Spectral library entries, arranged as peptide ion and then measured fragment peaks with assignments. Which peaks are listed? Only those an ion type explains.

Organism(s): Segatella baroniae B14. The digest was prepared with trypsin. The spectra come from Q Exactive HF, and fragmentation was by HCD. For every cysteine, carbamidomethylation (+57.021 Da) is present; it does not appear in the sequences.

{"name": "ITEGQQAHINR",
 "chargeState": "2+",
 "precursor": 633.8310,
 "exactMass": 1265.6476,
 "peaks": [[101.071, 7, "immonium Q"], [102.056, 8, "immonium E"], [175.119, 27, "y1+"], [186.087, 11, "internal-GQ"], [187.144, 56, "a2+"], [197.129, 45, "b2-H2O+"], [203.103, 15, "internal-TE-CO"], [213.087, 6, "internal-TE-H2O"], [215.139, 37, "b2+"], [231.098, 17, "internal-TE"], [272.135, 6, "y2-NH3+"], [288.119, 9, "internal-TEG"], [289.162, 57, "y2+"], [297.119, 13, "internal-EGQ-H2O"], [314.146, 6, "internal-GQQ"], [315.130, 7, "internal-EGQ"], [326.171, 18, "b3-H2O+"], [402.246, 50, "y3+"], [453.730, 12, "y8-NH3++"], [462.244, 52, "y8++"], [517.760, 32, "y9-H2O++"], [522.284, 5, "y4-NH3+"], [526.765, 48, "y9++"], [529.264, 6, "b5+"], [539.305, 85, "y4+"], [568.285, 12, "y10-H2O++"], [568.779, 19, "y10-NH3++"], [577.289, 96, "y10++"], [610.343, 87, "y5+"], [624.828, 9, "parent-H2O++"], [625.321, 19, "parent-NH3++"], [657.324, 5, "b6+"], [721.374, 12, "y6-NH3+"], [728.356, 4, "b7+"], [738.401, 80, "y6+"], [837.421, 8, "a8+"], [849.434, 8, "y7-NH3+"], [865.418, 20, "b8+"], [866.456, 28, "y7+"], [906.451, 14, "y8-NH3+"], [923.481, 100, "y8+"], [978.495, 7, "b9+"], [1034.506, 8, "y9-H2O+"], [1035.504, 16, "y9-NH3+"], [1052.523, 94, "y9+"], [1136.545, 5, "y10-NH3+"], [1153.573, 35, "y10+"]]}
Confidence: 99%